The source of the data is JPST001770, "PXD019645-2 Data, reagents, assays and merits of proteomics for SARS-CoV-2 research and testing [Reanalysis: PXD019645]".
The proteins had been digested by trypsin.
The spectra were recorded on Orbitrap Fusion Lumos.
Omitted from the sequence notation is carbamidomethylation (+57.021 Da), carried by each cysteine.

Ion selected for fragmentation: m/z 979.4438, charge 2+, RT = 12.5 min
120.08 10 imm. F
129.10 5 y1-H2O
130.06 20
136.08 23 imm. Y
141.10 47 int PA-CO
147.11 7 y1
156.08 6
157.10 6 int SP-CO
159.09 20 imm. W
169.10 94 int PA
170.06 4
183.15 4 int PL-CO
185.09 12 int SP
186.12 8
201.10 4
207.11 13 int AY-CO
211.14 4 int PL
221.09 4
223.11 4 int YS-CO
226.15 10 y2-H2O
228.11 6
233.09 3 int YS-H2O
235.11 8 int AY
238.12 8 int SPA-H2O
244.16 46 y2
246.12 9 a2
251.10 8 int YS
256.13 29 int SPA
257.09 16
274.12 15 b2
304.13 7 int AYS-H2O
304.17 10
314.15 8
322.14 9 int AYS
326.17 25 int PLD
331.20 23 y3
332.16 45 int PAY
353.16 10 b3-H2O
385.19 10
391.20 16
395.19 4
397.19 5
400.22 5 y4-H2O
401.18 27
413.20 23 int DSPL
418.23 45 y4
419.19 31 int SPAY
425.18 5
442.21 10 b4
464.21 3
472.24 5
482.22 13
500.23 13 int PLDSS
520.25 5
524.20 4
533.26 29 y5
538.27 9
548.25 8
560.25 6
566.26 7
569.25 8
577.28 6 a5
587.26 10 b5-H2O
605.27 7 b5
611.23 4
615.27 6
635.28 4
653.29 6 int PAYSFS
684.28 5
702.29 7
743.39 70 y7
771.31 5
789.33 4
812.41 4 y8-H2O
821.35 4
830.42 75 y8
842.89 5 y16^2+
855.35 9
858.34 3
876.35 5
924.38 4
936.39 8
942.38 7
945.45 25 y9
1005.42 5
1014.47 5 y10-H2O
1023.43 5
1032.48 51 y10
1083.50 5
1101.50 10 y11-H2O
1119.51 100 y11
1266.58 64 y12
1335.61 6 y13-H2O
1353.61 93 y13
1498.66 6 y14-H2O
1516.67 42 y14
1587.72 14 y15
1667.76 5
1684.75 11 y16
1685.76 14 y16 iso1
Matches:
#1 WSPAYSFSSDSPLDSSPK	99%
Mods: none
Elemental formula: C88H124N20O31